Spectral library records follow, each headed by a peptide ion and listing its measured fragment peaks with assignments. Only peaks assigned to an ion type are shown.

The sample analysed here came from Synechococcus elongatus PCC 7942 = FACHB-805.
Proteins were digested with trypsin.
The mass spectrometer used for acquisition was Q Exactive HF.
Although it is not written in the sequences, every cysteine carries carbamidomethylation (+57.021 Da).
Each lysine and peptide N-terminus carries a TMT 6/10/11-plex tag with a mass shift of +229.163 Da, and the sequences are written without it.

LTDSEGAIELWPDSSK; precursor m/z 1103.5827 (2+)
230.170 [100] tag ion
315.260 [17] a1
343.254 [22] b1
376.276 [25] y1
463.308 [7] y2
550.340 [33] y3
559.329 [28] b3
762.420 [43] y5
775.403 [10] b5
832.424 [10] b6
875.470 [7] a7
903.462 [22] b7
948.499 [13] y6
1016.547 [16] b8
1145.589 [22] b9
1190.627 [6] y8
1258.674 [15] b10
1444.754 [6] b11
Reliability: confident, 99%

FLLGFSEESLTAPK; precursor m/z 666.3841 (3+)
120.081 [25] Imm-F
199.071 [11] internal SE-H2O
217.082 [11] internal SE
230.170 [32] tag ion
237.168 [12] y2++
241.082 [4] internal EE-H2O
259.093 [4] internal EE
376.276 [34] y1
377.239 [12] b1
473.329 [100] y2
490.323 [18] b2
544.366 [15] y3
603.407 [22] b3
645.413 [19] y4
660.428 [35] b4
779.502 [8] a5
807.497 [25] b5
876.518 [9] b6-H2O
894.529 [15] b6
1023.572 [15] b7
1152.614 [8] b8
1221.636 [9] b9-H2O
1239.647 [5] b9
Reliability: confident, 99%

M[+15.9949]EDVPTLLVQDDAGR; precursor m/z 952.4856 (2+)
112.087 [5] Imm-R-NH3
158.093 [8] y1-NH3
175.119 [19] y1
230.170 [38] tag ion
303.178 [53] y3
418.204 [30] y4
425.276 [4] internal PTLL
442.250 [7] b2-CH4SO
557.277 [86] b3-CH4SO
621.275 [14] b3
656.345 [25] b4-CH4SO
720.343 [7] b4
760.358 [4] y7
854.446 [7] b6-CH4SO
873.442 [5] y8
920.486 [100] p-CH4SO++
967.530 [9] b7-CH4SO
986.529 [4] y9
1080.614 [9] b8-CH4SO
1179.684 [4] b9-CH4SO
1184.627 [41] y11
1283.696 [33] y12
1398.723 [7] y13
1527.764 [6] y14
1537.796 [4] b12-CH4SO
Reliability: confident, 99%

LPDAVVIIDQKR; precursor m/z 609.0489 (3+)
175.119 [35] y1
213.087 [12] internal PD
230.170 [100] tag ion
284.124 [24] internal PDA
315.260 [33] a1
330.721 [36] y3++
343.254 [42] b1
383.193 [14] internal PDAV
482.261 [7] internal PDAVV
501.322 [7] y6++
555.334 [18] b3
626.372 [22] b4
635.906 [14] y9++
660.436 [9] y3
725.440 [22] b5
741.946 [35] y11++
758.436 [7] y4-NH3
824.508 [13] b6
888.547 [9] y5
1001.631 [10] y6
1100.700 [9] y7
Reliability: confident, 99%

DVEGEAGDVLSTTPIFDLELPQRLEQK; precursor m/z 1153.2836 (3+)
120.081 [11] Imm-F
183.149 [20] internal PI-CO
211.144 [19] internal PI
230.170 [94] tag ion
244.093 [17] internal AGD
345.197 [62] b1
376.276 [38] y1
416.271 [18] a2
444.266 [28] b2
473.240 [13] internal PIFD
504.335 [18] y2
564.341 [15] y7++
573.309 [45] b3
620.883 [33] y8++
630.330 [15] b4
731.377 [14] a5
741.946 [60] y10++
759.373 [55] b5
830.409 [22] b6
887.430 [11] b7
978.062 [31] y14++
1002.459 [100] b8
1101.527 [42] b9
1110.649 [18] y7-NH3
1127.675 [31] y7
1147.618 [11] p-NH3+++
1214.610 [27] b10
1228.704 [11] y19++
1240.760 [12] y8
1482.887 [17] y10
1955.121 [25] y14
Reliability: confident, 99%